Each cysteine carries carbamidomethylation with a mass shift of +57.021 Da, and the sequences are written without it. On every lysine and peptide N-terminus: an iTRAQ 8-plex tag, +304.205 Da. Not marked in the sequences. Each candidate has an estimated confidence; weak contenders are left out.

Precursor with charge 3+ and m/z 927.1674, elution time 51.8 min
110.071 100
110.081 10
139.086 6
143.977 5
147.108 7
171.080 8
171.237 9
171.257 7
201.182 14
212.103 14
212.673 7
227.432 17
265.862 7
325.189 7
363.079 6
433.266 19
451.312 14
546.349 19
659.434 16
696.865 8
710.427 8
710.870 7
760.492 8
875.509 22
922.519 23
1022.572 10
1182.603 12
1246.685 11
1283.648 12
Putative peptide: QLLTDFCTHLPNLPDSTAK
Est. probability: 99%
Modified residues: only the fixed ones | Error: -1.2 ppm | Intensity explained: 68% | Order not shown by the fragments: P11-L13, P14-D15, S16-A18
Peaks accounted for: Imm-H 110.07 | y(6) 922.52 | b(5) 875.51 | b(1) 433.27 | b(2) 546.35 | b(3) 659.43 | y(1) 451.31 | b(8) 1283.65 | b(7) 1182.60 | y(9) 1246.69 | b(6) 1022.57 | y(4) 710.43 | b(4) 760.49 | b(9)²⁺ 710.87

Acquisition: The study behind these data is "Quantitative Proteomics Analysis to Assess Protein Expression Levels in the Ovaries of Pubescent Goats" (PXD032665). The sample derives from Capra hircus. Sample details: strain: Anhui white goat; material: ovary; itraq mix: prepubertal and pubertal ovaries. Peptides were produced with trypsin as the protease. For these measurements the instrument was Q Exactive HF.